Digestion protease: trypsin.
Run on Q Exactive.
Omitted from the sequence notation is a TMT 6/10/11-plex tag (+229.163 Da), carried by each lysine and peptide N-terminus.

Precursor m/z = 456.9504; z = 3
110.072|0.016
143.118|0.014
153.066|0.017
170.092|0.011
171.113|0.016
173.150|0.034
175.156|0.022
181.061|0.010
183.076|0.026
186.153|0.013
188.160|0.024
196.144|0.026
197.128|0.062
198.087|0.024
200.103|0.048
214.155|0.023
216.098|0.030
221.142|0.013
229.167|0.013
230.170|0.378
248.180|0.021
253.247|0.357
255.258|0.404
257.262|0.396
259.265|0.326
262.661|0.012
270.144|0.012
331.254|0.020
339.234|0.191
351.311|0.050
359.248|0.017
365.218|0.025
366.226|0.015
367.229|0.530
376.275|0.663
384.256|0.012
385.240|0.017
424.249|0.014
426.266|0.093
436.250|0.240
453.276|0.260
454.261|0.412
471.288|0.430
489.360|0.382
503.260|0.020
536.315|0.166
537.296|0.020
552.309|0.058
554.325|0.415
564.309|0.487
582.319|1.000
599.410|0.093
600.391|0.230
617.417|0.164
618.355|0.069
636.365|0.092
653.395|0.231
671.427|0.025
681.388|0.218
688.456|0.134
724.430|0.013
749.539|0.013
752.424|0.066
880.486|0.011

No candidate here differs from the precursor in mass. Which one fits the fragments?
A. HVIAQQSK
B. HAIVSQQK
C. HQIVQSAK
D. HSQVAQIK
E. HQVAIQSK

HSQVAQIK, choice D. Matched fragment ions of the b and y series: 2 for A, 2 for B, 2 for C, 10 for D and 2 for E.

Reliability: almost certain, 99%
Annotation: Imm-H (110.072), int. VA-CO (143.118), int. VA (171.113), int. SQ-H2O (198.087), int. AQ (200.103), int. SQ (216.098), intact tag (230.170), a1 (339.234), y1-NH3 (359.248), b1 (367.229), y1 (376.275), a2 (426.266), b2-H2O (436.250), b2 (454.261), y2 (489.360), a3 (554.325), b3-H2O (564.309), b3 (582.319), y3-H2O (599.410), y3-NH3 (600.391), y3 (617.417), a4 (653.395), y4-NH3 (671.427), b4 (681.388), y4 (688.456), a5 (724.430), b5 (752.424), b6 (880.486)